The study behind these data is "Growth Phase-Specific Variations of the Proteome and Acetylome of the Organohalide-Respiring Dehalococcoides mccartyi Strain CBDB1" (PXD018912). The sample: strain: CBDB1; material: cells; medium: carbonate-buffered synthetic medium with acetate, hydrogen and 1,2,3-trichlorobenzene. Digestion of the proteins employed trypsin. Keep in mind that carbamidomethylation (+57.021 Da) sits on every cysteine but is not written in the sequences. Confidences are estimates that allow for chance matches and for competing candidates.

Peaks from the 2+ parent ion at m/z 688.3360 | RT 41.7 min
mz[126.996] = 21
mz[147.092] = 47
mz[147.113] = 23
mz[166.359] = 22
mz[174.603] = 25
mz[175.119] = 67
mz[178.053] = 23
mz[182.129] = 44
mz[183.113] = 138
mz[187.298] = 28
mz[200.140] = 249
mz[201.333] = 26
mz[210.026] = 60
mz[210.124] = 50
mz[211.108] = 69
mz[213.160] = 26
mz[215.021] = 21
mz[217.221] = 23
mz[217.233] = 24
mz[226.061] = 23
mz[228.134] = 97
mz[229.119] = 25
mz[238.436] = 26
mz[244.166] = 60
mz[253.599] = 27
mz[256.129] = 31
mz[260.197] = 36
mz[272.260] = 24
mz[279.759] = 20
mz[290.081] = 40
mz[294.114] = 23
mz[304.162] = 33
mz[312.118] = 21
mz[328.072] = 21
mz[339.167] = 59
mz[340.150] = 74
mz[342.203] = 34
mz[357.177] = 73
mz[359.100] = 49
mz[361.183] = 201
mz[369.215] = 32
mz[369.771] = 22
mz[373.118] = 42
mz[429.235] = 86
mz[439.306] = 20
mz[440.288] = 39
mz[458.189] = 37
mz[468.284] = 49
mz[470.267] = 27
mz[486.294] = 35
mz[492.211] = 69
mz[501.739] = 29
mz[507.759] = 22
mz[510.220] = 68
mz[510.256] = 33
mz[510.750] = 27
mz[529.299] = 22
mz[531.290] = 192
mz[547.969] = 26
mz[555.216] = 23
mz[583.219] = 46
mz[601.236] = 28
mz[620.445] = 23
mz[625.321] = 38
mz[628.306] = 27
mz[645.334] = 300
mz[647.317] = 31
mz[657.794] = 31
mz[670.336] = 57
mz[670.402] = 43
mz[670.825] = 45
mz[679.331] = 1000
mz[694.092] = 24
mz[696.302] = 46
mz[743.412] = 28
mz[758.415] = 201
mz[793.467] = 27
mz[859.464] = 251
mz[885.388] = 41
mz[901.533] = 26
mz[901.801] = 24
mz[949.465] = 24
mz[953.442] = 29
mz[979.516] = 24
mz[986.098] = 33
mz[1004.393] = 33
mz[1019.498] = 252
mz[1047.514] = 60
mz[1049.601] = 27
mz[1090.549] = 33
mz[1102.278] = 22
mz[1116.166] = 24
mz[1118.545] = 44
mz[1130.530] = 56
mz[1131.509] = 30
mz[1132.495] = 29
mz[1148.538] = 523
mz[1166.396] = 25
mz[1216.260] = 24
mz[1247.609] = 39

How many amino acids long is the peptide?
12 residues long.

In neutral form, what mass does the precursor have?
It is 1374.657 Da, since (m/z − 1.00728) × 2 gives that value.

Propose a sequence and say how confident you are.
QVECTLNGIGER (99%)

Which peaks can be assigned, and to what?
y_1 (175.119); y_2 (304.162); y_3 (361.183); y_5 (531.290); y_6 (645.334); y_7 (758.415); y_8 (859.464); y_9 (1019.498); y_9++ (510.256); y_10 (1148.538); y_11 (1247.609); b_2 (228.134); b_3 (357.177); y_6-NH3 (628.306); y_9-NH3++ (501.739); y_10-H2O (1130.530); y_10-NH3 (1131.509); b_2-H2O (210.124); b_2-NH3 (211.108); b_3-H2O (339.167); b_3-NH3 (340.150); b_5-NH3 (601.236); b_8-NH3 (885.388); a_2 (200.140); p-H2O++ (679.331); int(VE) (229.119); int(EC) (290.081)

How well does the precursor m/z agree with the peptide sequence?
Error in ppm: +0.9 (calculated m/z 688.3354).

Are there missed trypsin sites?
Zero.

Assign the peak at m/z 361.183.
What appears at m/z 361.183 is y_3, namely the last 3 residues (GER), charge 1+.